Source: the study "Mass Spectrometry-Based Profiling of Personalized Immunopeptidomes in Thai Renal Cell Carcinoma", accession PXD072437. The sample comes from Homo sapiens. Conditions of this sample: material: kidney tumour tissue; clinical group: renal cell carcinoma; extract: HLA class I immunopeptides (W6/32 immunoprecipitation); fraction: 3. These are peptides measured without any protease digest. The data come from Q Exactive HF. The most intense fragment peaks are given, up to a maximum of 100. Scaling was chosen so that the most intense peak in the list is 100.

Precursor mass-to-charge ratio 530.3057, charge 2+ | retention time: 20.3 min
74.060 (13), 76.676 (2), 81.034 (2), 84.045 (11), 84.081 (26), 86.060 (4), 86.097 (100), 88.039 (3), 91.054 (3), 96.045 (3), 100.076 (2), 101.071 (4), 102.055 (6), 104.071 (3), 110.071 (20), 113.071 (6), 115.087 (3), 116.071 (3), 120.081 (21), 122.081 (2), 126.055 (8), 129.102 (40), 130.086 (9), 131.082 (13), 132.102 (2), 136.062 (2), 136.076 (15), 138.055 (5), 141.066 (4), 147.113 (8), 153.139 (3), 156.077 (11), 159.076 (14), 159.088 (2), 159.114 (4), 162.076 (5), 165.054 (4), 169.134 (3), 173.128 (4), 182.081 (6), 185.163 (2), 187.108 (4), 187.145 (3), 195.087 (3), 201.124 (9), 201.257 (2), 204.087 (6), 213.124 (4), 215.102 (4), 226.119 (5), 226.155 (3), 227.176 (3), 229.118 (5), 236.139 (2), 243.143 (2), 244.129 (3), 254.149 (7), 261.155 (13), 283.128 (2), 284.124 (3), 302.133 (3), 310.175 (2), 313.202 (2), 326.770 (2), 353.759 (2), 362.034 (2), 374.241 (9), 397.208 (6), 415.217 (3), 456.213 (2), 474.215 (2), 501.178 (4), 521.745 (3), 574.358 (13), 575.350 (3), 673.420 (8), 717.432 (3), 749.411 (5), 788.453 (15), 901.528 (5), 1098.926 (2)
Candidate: GTLDVSLLNK (very high, 99%)
Modified residues: none; Molecular formula: C46H82N12O16; Share of listed intensity explained: 54%; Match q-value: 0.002; From protein: Heat shock 70 kDa protein 13 (HSPA13, P48723); Location: 229-238; Neutral mass: 1058.597 Da; Residues the ladder does not order: G1-T2, S6-L7
Labelled peaks:
| m/z | ion |
|---|---|
| 74.060 | imm. T |
| 84.081 | imm. K-NH3 |
| 86.097 | imm. L/I |
| 88.039 | imm. D |
| 129.102 | y1-H2O |
| 130.086 | y1-NH3 |
| 131.082 | a2 |
| 141.066 | b2-H2O |
| 147.113 | y1 |
| 159.076 | b2 |
| 243.143 | y2-H2O |
| 244.129 | y2-NH3 |
| 254.149 | b3-H2O |
| 261.155 | y2 |
| 284.124 | internal DVS-H2O |
| 302.133 | internal DVS |
| 374.241 | y3 |
| 415.217 | internal LDVS |
| 574.358 | y5 |
| 673.420 | y6 |
| 788.453 | y7 |
| 901.528 | y8 |